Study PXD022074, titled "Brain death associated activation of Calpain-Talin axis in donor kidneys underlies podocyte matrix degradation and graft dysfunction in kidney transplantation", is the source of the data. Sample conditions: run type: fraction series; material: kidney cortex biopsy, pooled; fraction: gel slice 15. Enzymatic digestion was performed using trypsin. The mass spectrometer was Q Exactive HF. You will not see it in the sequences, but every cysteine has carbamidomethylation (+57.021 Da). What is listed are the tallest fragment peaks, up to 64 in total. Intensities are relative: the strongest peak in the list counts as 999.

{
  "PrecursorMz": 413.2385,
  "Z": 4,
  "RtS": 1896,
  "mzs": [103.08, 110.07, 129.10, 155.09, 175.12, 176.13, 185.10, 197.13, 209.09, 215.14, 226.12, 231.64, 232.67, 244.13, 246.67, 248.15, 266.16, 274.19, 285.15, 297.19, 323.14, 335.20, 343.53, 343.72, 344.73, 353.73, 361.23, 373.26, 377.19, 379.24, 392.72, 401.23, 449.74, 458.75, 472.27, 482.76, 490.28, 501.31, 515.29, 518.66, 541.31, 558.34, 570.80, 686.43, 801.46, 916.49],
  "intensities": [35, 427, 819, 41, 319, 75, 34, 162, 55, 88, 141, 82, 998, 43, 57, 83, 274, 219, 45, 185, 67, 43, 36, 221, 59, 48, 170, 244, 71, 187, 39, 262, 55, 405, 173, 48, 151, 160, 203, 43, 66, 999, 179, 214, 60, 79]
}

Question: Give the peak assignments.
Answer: y1 +R 175.12 | y2 +V 274.19 | y3 +V 373.26 | y4 +Q 501.31 | y5 +G 558.34 | y6 +K 686.43 | y6++ 343.72 | y7 +D 801.46 | y7++ 401.23 | y8 +D 916.49 | y8++ 458.75 | y9++ +L 515.29 | b2 +HK 266.16 | b3 +I 379.24 | b4++ +I 246.67 | b8++ 482.76 | y5-NH3 541.31 | y6-NH3++ 335.20 | y7-NH3++ 392.72 | y8-H2O++ 449.74 | y10-H2O++ 570.80 | b2-H2O 248.15 | b3-H2O 361.23 | int DK 244.13 | immonium H 110.07

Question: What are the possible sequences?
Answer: {"HKIIELDDKGQVVR": 0.99}